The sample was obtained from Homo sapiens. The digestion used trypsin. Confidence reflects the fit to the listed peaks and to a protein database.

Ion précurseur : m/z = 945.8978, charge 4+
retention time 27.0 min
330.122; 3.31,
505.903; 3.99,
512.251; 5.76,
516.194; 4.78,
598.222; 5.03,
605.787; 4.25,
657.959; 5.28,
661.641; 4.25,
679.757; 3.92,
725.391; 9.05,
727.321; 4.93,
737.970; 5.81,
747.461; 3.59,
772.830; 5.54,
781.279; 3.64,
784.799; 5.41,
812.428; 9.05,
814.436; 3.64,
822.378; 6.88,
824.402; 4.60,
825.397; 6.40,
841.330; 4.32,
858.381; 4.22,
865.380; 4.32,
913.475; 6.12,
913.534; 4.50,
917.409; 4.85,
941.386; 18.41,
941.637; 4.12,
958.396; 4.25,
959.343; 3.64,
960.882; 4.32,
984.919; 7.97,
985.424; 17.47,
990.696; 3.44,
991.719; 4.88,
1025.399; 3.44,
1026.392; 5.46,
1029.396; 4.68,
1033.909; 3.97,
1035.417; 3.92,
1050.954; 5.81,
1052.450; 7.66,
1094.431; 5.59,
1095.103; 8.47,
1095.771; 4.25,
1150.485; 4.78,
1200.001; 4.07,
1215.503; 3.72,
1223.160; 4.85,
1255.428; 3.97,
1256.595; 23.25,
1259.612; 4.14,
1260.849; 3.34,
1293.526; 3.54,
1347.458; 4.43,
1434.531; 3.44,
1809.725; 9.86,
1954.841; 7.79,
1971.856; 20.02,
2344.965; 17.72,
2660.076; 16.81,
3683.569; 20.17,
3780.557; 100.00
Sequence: IKEEPVS(+79.97)EEGEEDEEQEAEEEPMDTSPSGLHSK, strong, 90%
Backbone bonds with an ion: 11 of 32
Species: Homo sapiens
Explained peaks:
330.122; 3.31 "?",
505.903; 3.99 "?",
512.251; 5.76 "b9-H3PO4²⁺",
516.194; 4.78 "internal EEQE",
598.222; 5.03 "?",
605.787; 4.25 "?",
657.959; 5.28 "y18³⁺",
661.641; 4.25 "?",
679.757; 3.92 "?",
725.391; 9.05 "y7",
727.321; 4.93 "b13-H3PO4²⁺",
737.970; 5.81 "?",
747.461; 3.59 "?",
772.830; 5.54 "?",
781.279; 3.64 "?",
784.799; 5.41 "?",
812.428; 9.05 "y8",
814.436; 3.64 "?",
822.378; 6.88 "?",
824.402; 4.60 "?",
825.397; 6.40 "?",
841.330; 4.32 "?",
858.381; 4.22 "?",
865.380; 4.32 "?",
913.475; 6.12 "y9",
913.534; 4.50 "?",
917.409; 4.85 "?",
941.386; 18.41 "precursor-H2O⁴⁺",
941.637; 4.12 "precursor-NH3⁴⁺",
958.396; 4.25 "?",
959.343; 3.64 "?",
960.882; 4.32 "?",
984.919; 7.97 "b17-H3PO4²⁺",
985.424; 17.47 "b17-H3PO4²⁺ iso1",
990.696; 3.44 "?",
991.719; 4.88 "?",
1025.399; 3.44 "b17-NH3²⁺",
1026.392; 5.46 "?",
1029.396; 4.68 "?",
1033.909; 3.97 "b17²⁺",
1035.417; 3.92 "?",
1050.954; 5.81 "y19²⁺",
1052.450; 7.66 "?",
1094.431; 5.59 "y29³⁺",
1095.103; 8.47 "?",
1095.771; 4.25 "?",
1150.485; 4.78 "?",
1200.001; 4.07 "?",
1215.503; 3.72 "?",
1223.160; 4.85 "y32³⁺",
1255.428; 3.97 "?",
1256.595; 23.25 "y12",
1259.612; 4.14 "?",
1260.849; 3.34 "precursor³⁺",
1293.526; 3.54 "y23-NH3²⁺",
1347.458; 4.43 "?",
1434.531; 3.44 "b24²⁺",
1809.725; 9.86 "?",
1954.841; 7.79 "y18-NH3",
1971.856; 20.02 "y18",
2344.965; 17.72 "y21",
2660.076; 16.81 "y24",
3683.569; 20.17 "?",
3780.557; 100.00 "precursor"